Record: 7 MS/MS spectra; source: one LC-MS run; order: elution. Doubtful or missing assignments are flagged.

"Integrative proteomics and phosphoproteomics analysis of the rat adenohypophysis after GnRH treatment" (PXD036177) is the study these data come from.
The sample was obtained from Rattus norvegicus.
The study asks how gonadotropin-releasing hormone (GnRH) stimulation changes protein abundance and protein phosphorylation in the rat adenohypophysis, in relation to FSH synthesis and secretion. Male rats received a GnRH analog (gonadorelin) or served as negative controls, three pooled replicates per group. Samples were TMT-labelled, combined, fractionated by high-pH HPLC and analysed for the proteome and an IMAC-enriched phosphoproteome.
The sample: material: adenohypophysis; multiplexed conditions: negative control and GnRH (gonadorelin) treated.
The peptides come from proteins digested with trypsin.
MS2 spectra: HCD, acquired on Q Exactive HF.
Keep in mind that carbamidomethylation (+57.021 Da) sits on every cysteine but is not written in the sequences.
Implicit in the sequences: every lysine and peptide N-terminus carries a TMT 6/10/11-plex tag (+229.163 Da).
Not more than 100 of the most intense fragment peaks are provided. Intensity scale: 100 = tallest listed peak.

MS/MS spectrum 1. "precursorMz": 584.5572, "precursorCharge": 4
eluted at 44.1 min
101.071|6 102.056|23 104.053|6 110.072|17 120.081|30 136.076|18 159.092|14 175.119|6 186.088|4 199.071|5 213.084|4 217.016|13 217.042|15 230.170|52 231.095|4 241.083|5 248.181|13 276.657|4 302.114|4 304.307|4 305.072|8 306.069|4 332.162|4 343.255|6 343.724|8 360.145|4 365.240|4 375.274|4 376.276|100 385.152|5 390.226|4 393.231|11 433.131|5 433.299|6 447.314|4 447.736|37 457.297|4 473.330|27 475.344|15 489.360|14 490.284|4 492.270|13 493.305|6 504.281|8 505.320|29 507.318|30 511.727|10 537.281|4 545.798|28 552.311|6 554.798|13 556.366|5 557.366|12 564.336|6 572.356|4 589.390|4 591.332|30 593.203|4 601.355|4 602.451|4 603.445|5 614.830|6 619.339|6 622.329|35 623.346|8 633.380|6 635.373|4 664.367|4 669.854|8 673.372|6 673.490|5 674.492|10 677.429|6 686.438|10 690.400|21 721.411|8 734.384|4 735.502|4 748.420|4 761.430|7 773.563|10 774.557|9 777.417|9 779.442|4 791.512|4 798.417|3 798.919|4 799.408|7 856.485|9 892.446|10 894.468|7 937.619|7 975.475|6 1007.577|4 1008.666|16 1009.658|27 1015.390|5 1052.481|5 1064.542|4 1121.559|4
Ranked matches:
* GHGALNDLTFTEEVDMK (high, 99%)
Modifications: only the fixed ones
Molecular formula: C96[13C]8H165N23[15N]2O33S
Calculated monoisotopic mass: 2334.1931 Da
Mass error: +2.8 ppm
Matched intensity: 39%
Bonds covered: 8 of 16
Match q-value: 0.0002
Ions assigned:
y1	376.276
intact tag	230.170
b7^2	447.736
y2	507.318
imm(F)	120.081
b9-18^2	545.798
imm(E)	102.056
imm(H)	110.072
b9^2	554.798
y13^2	892.446
b11-18^2	669.854
b8^2	504.281
y4	721.411
b6-18	761.430
b7	894.468
imm(M)	104.053
b10-18^2	619.339
b4	552.311
b4^2	276.657
b12-18^2	734.384
y2-17	490.284
b6^2	390.226
b6	779.442

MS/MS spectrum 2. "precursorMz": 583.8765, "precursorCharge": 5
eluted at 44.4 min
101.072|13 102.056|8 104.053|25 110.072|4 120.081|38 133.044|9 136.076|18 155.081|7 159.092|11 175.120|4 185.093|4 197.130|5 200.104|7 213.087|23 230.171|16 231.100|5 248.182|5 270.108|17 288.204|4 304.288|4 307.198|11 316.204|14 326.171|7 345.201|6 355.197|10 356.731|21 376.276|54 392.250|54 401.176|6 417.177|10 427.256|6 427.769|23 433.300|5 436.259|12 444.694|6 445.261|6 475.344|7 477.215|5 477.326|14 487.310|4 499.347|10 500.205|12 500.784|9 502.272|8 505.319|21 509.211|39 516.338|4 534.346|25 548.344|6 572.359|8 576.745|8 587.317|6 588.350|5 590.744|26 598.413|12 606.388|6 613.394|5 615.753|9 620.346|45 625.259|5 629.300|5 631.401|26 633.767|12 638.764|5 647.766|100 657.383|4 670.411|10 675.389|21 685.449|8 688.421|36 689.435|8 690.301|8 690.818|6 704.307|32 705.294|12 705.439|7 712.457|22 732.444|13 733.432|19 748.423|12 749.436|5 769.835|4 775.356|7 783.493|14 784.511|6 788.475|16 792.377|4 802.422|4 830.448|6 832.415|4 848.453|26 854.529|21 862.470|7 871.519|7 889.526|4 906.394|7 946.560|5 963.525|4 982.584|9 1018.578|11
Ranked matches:
* DM(ox)HGDSEYNIMFGPDICGPGTK (high, 99%)
Modifications: oxidation on M2
Molecular formula: C119[13C]8H193N29[15N]2O41S3
Calculated monoisotopic mass: 2914.3341 Da
Mass error: +4.1 ppm
Matched intensity: 51%
Bonds covered: 16 of 21
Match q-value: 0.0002
Ions assigned:
b9^2	647.766
y1	376.276
b7^2	509.211
imm(F)	120.081
y5	688.421
b10^2	704.307
y4	631.401
b8^2	590.744
y6	848.453
y3	534.346
imm(M)	104.053
PD internal	213.087
imm(Y)	136.076
GPD internal	270.108
intact tag	230.171
y2	477.326
y4^2	316.204
b7-18^2	500.205
y4-18^2	307.198
y5-18	670.411
FGPD internal	417.177
imm(C(cam))	133.044
imm(E)	102.056
GP internal	155.081
PDI internal	326.171
y6-18	830.448
b5^2	401.176
b6^2	444.694
b1	345.201
y9^2	587.317
y4-18	613.394
b9-18^2	638.764
b3	629.300
imm(H)	110.072
y3-18	516.338
y13-18^2	802.422
b11^2	769.835
PD-28 internal	185.093
Apparently also in the isolation window: SLSGTLTELDEK (3+, m/z 584.33): y2 505.319, y3 620.346, b5 675.389, y4 733.432, b6 788.475, y5 862.470, b7 889.526, y6 963.525

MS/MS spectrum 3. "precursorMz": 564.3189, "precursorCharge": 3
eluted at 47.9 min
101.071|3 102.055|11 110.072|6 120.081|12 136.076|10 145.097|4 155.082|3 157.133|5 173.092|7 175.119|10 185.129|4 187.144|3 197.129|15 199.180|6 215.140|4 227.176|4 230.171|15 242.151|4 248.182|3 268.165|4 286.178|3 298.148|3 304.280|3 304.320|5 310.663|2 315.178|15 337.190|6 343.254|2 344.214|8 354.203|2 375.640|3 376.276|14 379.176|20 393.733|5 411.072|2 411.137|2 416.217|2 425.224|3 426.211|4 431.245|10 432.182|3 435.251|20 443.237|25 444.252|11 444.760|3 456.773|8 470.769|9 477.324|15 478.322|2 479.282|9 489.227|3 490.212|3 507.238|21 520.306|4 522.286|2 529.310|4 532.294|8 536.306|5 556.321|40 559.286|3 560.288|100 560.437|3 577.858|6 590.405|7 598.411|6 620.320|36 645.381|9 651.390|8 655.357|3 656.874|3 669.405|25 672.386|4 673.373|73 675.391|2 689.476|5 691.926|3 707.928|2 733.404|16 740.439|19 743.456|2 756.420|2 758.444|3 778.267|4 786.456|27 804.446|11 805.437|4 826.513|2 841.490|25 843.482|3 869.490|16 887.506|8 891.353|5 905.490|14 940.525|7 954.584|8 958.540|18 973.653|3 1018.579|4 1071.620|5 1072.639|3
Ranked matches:
* SNEILTAIIQGM(ox)R (high, 99%)
Modifications: oxidation on M12
Molecular formula: C69[13C]4H128N19[15N]O23S
Calculated monoisotopic mass: 1689.9286 Da
Mass error: +3.7 ppm
Matched intensity: 70%
Bonds covered: 10 of 12
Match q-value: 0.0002
Ions assigned:
b3	560.288
b4	673.373
y5-64	556.321
y5	620.320
b5	786.456
y6-64	669.405
y4-64	443.237
y8-64	841.490
y4	507.238
y3	379.176
y7-64	740.439
b7	958.540
y6	733.404
b6-18	869.490
y3-64	315.178
LT-18 internal	197.129
intact tag	230.171
y8	905.490
y7	804.446
imm(E)	102.055
b2	431.245
y1	175.119
a4	645.381
a3	532.294
b6	887.506
b7-18	940.525
TA internal	173.092
IL-28 internal	199.180
b8	1071.620
AI-28 internal	157.133
TA-28 internal	145.097
LTA-18 internal	268.165
y9	1018.579
LT internal	215.140
AI internal	185.129
IL internal	227.176
IQ internal	242.151
LTA internal	286.178
b4-18	655.357
imm(Q)	101.071
y4-18	489.227
y4-17	490.212
LT-28 internal	187.144
TA-18 internal	155.082
y5^2	310.663

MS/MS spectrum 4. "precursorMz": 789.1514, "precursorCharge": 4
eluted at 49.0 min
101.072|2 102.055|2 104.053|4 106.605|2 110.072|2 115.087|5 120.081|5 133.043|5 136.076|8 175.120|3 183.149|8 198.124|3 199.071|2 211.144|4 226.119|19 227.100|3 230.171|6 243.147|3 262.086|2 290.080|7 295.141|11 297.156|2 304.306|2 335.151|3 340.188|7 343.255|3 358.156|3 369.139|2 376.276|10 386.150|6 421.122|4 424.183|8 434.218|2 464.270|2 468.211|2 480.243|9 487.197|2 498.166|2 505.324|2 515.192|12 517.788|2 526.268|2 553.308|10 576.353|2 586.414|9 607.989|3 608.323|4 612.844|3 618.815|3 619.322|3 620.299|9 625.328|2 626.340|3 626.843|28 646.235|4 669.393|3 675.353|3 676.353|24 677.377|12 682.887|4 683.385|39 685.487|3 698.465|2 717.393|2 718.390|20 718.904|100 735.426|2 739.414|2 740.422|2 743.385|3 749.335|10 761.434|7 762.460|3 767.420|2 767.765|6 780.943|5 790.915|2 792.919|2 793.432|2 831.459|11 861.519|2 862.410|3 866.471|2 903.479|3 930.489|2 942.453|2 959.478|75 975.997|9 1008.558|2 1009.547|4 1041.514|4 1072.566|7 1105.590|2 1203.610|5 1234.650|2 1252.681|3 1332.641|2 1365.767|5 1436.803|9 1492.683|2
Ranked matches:
* KCGETAFIAPQCEMIPIEWVCR (high, 99%)
Modifications: only the fixed ones
Molecular formula: C133[13C]8H223N33[15N]2O38S4
Calculated monoisotopic mass: 3152.5685 Da
Mass error: +2.5 ppm
Matched intensity: 66%
Bonds covered: 16 of 21
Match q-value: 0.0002
Ions assigned:
b9^2	718.904
y7	959.478
b8^2	683.385
b7^2	626.843
PQ internal	226.119
PQCE internal	515.192
b11^2	831.459
b6^2	553.308
y5	749.335
y4	620.299
y7^2	480.243
b9	1436.803
b13^2	975.997
IP-28 internal	183.149
CE internal	290.080
y8	1072.566
PIE internal	340.188
PQC internal	386.150
intact tag	230.171
y9	1203.610
imm(F)	120.081
imm(C(cam))	133.043
b8	1365.767
b14^2	1041.514
imm(M)	104.053
IP internal	211.144
PQCEM internal	646.235
CEM internal	421.122
b7	1252.681
y1	175.120
y2	335.151
PQ-28 internal	198.124
y3	434.218
y10	1332.641
y7-17	942.453
imm(E)	102.055
imm(Q)	101.072
PIEW internal	526.268
y11	1492.683
b10^2	767.420
CE-28 internal	262.086
b5^2	517.788
b7-18	1234.650
APQ internal	297.156

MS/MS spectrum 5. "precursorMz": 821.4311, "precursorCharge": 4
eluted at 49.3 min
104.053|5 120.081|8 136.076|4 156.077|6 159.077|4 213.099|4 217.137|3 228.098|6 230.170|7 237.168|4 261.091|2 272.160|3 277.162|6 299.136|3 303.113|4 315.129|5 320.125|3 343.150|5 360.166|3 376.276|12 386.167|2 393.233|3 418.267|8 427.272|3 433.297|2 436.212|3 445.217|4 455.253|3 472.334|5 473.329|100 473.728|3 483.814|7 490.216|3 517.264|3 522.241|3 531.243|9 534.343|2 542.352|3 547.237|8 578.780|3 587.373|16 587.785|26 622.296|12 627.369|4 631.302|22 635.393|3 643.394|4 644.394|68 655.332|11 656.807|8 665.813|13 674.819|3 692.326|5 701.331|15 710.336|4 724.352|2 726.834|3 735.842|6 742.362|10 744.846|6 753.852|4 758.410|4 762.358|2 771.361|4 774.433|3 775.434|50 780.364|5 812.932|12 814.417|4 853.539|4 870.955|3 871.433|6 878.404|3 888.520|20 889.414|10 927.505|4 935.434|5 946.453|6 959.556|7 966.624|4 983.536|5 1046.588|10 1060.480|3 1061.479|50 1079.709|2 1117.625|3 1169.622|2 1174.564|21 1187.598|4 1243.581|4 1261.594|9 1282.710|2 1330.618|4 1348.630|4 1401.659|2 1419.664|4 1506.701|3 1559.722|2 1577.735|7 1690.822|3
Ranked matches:
* NQPGSTLMEILETPATEQQELEHTK (low, 60%)
* none of these (low, 40%)
Ions assigned:
y1	376.276
intact tag	230.170
imm(M)	104.053
b7	927.505
b9	1187.598
b6	814.417
b2-17	455.253
y13^2	870.955
Apparently also in the isolation window: YFDSFGDLSSASAIMGNPK (3+, m/z 822.42): y2 473.329, y3 587.373, y4 644.394, b3 655.332, b4 742.362, y5 775.434, y6 888.520, b6 946.453, y7 959.556, y8 1046.588, b7 1061.479, y9 1117.625, b8 1174.564, b9 1261.594, b10 1348.630, b11 1419.664, b12 1506.701, b13 1577.735, b14 1690.822

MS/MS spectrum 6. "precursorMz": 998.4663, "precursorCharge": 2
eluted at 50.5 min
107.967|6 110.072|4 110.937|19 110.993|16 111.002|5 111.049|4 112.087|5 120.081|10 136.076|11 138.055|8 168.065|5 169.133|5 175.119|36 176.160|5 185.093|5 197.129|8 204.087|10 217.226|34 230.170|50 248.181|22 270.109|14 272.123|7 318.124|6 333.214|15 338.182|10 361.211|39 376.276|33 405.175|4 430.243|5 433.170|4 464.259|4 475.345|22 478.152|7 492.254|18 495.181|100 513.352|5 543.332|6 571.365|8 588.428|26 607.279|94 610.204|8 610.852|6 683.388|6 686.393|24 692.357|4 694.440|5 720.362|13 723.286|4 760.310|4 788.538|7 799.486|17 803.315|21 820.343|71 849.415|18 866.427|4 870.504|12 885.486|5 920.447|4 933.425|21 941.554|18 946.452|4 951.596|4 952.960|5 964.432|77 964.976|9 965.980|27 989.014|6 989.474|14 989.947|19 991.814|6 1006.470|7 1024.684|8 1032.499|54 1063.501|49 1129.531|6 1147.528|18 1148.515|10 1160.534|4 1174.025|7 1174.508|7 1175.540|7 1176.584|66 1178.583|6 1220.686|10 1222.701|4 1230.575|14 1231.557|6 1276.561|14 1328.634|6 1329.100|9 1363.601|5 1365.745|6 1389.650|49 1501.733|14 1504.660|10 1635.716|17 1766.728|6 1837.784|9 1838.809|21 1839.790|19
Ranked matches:
* MMDLEDVIPLDCCR (high, 99%)
Modifications: only the fixed ones
Molecular formula: C79[13C]4H139N20[15N]O27S4
Calculated monoisotopic mass: 1994.9137 Da
Mass error: +2.2 ppm
Matched intensity: 55%
Bonds covered: 12 of 13
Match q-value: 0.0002
Ions assigned:
y3	495.181
b3	607.279
b6	964.432
y6	820.343
b8	1176.584
y8	1032.499
intact tag	230.170
y11	1389.650
b7	1063.501
b1	361.211
y1	175.119
y6-17	803.315
y7	933.425
precursor-17^2	989.947
y9	1147.528
b2	492.254
y13	1635.716
a1	333.214
y10	1276.561
b4	720.362
y4	610.204
y3-17	478.152
y2-17	318.124
imm(R-17)	112.087
y5	723.286
a2	464.259

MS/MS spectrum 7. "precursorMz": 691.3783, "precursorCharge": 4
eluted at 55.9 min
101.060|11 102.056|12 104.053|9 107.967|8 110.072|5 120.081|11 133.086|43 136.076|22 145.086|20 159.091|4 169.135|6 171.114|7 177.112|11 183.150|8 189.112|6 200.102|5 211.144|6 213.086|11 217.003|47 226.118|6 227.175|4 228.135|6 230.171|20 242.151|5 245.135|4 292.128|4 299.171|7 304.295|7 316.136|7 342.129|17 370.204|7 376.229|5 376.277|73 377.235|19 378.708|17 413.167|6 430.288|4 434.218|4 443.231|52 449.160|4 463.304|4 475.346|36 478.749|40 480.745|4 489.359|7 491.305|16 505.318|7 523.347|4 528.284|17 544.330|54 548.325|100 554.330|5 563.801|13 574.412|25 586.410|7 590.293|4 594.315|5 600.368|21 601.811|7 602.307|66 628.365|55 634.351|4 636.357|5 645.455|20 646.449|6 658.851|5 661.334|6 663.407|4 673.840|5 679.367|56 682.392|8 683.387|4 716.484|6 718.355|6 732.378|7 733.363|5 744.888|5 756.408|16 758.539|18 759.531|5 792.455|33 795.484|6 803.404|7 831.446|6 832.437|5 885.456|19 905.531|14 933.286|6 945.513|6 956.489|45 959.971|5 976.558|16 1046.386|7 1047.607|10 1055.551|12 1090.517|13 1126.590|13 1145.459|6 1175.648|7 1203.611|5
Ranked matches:
* SINPDEAVAYGAAVQAAILMGDK (high, 99%)
Modifications: only the fixed ones
Molecular formula: C116[13C]8H202N28[15N]2O38S
Calculated monoisotopic mass: 2761.4726 Da
Mass error: +4.2 ppm
Matched intensity: 41%
Bonds covered: 16 of 22
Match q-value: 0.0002
Ions assigned:
y3	548.325
y1	376.277
y4	679.367
b3	544.330
b7	956.489
y5	792.455
imm(Y)	136.076
intact tag	230.171
b6	885.456
PDE internal	342.129
y2	491.305
b5	756.408
y7	976.558
y6	905.531
b9	1126.590
b8	1055.551
imm(E)	102.056
y8	1047.607
imm(M)	104.053
y9	1175.648
AVQ internal	299.171
PDEA internal	413.167
GAA internal	200.102
AVA internal	242.151
AYG internal	292.128
b2	430.288